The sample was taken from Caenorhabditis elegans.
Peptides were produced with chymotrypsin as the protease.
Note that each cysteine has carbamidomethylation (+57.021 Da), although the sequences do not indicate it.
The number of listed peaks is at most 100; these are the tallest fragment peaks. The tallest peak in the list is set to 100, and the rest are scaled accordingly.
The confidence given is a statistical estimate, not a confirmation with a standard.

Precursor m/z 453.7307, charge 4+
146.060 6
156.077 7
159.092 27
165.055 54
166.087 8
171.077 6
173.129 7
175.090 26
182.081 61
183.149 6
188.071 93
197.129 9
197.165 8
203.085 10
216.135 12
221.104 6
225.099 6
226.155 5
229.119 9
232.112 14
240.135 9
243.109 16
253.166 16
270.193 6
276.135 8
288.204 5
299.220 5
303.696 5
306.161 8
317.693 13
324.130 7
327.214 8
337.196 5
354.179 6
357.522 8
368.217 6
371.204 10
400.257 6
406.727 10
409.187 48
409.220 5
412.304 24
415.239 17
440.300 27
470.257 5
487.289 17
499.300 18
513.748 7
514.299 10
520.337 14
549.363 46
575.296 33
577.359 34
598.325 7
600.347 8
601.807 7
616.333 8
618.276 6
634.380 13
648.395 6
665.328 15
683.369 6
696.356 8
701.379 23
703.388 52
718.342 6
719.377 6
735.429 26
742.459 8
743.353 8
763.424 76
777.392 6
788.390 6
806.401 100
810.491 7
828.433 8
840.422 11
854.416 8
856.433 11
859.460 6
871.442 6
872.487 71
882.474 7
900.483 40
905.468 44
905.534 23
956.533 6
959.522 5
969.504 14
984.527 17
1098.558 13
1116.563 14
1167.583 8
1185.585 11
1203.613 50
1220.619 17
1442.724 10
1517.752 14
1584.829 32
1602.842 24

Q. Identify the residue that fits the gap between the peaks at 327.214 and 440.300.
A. Measured gap 113.086 versus residue mass 113.084: a match to leucine or isoleucine (L/I).

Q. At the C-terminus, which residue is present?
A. Tyrosine [Y].

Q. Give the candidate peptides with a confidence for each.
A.
  IRGIHGEHSESKEGIY	almost certain, 99%

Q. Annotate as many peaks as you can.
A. 182.081 -> y(1) | 253.166 -> b(2)-NH3 | 270.193 -> b(2) | 299.220 -> a(3) | 317.693 -> b(6)++ | 324.130 -> HGE internal | 327.214 -> b(3) | 412.304 -> a(4) | 440.300 -> b(4) | 549.363 -> a(5) | 577.359 -> b(5) | 618.276 -> y(11)++ | 634.380 -> b(6) | 696.356 -> y(6) | 735.429 -> a(7) | 743.353 -> y(13)++ | 763.424 -> b(7) | 872.487 -> a(8) | 882.474 -> b(8)-H2O | 900.483 -> b(8) | 969.504 -> b(9)-H2O | 1098.558 -> b(10)-H2O | 1116.563 -> b(10) | 1185.585 -> b(11)-H2O | 1442.724 -> b(13)-H2O | 1517.752 -> b(14)

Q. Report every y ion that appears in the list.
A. y1, y6, y11 and y13.